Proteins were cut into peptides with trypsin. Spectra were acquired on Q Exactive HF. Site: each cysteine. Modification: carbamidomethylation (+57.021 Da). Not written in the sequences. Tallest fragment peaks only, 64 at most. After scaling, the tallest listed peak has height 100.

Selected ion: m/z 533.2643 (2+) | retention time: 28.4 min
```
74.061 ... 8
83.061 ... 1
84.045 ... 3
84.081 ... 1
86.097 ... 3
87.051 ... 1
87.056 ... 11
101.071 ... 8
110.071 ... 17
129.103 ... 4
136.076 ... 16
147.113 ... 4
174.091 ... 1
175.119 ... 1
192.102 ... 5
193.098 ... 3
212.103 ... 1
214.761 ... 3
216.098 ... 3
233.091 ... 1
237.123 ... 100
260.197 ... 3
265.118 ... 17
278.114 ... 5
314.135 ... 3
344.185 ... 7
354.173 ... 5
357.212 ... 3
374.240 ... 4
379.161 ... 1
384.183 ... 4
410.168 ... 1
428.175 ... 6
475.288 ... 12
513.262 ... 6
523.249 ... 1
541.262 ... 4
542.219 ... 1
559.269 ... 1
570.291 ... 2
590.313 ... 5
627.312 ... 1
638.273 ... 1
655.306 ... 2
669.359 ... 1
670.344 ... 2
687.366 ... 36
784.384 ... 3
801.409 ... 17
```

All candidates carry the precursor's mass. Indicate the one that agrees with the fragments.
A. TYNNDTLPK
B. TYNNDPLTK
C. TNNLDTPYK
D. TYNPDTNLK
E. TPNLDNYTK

Final answer: D, TYNPDTNLK.

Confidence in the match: near certain
Fragment annotation: a1 at 74.061, imm(K-17) at 84.081, imm(L/I) at 86.097, imm(N) at 87.056, y1-18 at 129.103, imm(Y) at 136.076, y1 at 147.113, int(NP) at 212.103, int(TN) at 216.098, a2 at 237.123, y2 at 260.197, b2 at 265.118, int(YN) at 278.114, int(PDT) at 314.135, y6^2 at 344.185, y3-17 at 357.212, y3 at 374.240, b3 at 379.161, int(NPDT) at 428.175, y4 at 475.288, int(PDTNL) at 541.262, y5 at 590.313, y6-18 at 669.359, y6-17 at 670.344, y6 at 687.366, y7-17 at 784.384, y7 at 801.409